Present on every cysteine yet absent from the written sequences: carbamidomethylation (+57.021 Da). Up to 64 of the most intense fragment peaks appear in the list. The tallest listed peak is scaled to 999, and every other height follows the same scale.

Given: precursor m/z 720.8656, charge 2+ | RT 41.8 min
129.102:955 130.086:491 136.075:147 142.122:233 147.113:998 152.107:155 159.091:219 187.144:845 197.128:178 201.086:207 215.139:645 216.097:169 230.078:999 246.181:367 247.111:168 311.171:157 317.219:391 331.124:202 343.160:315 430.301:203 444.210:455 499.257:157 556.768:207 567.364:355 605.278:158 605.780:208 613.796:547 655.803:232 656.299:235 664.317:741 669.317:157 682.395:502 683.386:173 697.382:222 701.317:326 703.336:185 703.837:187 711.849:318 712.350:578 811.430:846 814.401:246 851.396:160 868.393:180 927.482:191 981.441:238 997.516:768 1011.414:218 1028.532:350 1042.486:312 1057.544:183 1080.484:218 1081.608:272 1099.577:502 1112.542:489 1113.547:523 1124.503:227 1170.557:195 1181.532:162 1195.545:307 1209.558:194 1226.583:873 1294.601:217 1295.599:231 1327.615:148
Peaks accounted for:
  147.113 y1 +K
  246.181 y2 +V
  317.219 y3 +A
  430.301 y4 +L
  567.364 y5 +H
  682.395 y6 +D
  811.430 y7 +E
  997.516 y8 +W
  499.257 y8++
  1112.542 y9 +D
  556.768 y9++
  1226.583 y10 +N
  613.796 y10++
  1327.615 y11 +T
  664.317 y11++
  215.139 b2 +LT
  444.210 b4 +ND
  1011.414 b8
  1124.503 b9 +L
  1195.545 b10 +A
  1294.601 b11 +V
  129.102 y1-H2O
  130.086 y1-NH3
  1209.558 y10-NH3
  605.278 y10-NH3++
  655.803 y11-NH3++
  197.128 b2-H2O
  311.171 b3-H2O
  187.144 a2
  711.849 parent-H2O++
  712.350 parent-NH3++
  216.097 int. TN
  230.078 int. ND
  331.124 int. TND
  159.091 Imm-W
  605.780 y10-NH3++ M+1
  656.299 y11-NH3++ M+1
  1113.547 y9 M+1
  1295.599 b11 M+1
Assignment: LTNDWEDHLAVK
Est. probability: 90%
Competing matches: none
Modified residues: none; Formula: C64H97N17O21; Calculated mass: 1439.7045 Da; Explained intensity: 74%; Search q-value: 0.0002; Protein match: Heat shock protein HSP 90-beta (Hsp90ab1, P11499); Location: 308-319; Specificity: one end was not made by the enzyme; Residues the ladder does not order: none

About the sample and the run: The material is from Mus musculus. Conditions of this sample: material: primary myoblasts; genotype: floxed control (Tnf flox); time: 2 days differentiation; extract: cytoplasmic protein fraction. The protease here was trypsin. Acquisition: HCD on Orbitrap Exploris 480.